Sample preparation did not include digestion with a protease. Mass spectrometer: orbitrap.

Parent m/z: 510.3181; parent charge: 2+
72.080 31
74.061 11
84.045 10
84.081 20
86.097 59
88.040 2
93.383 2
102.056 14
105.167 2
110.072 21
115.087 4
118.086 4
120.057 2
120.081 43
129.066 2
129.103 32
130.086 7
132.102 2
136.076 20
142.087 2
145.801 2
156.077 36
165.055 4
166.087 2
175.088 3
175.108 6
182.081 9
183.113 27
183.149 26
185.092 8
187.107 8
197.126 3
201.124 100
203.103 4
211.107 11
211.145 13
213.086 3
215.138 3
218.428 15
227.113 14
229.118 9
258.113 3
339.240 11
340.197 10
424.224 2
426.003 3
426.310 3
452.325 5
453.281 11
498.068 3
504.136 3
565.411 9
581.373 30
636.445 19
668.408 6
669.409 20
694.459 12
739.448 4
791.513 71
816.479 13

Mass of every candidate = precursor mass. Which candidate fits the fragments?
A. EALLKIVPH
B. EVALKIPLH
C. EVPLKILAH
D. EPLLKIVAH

Option C: EVPLKILAH. b and y ions matched to peaks: 1 for A, 3 for B, 8 for C and 4 for D.

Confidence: 99%
Assigned peaks: 72.080: imm(V), 84.045: imm(E-H2O), 84.081: imm(K-NH3), 86.097: imm(L/I), 102.056: a1, 110.072: imm(H), 156.077: y1, 183.149: int PL-CO, 197.126: int VP, 201.124: a2, 211.107: b2-H2O, 211.145: int PL, 227.113: y2, 229.118: b2, 339.240: int PLK, 340.197: y3, 452.325: int PLKI, 453.281: y4, 581.373: y5, 636.445: int PLKILA, 694.459: y6, 791.513: y7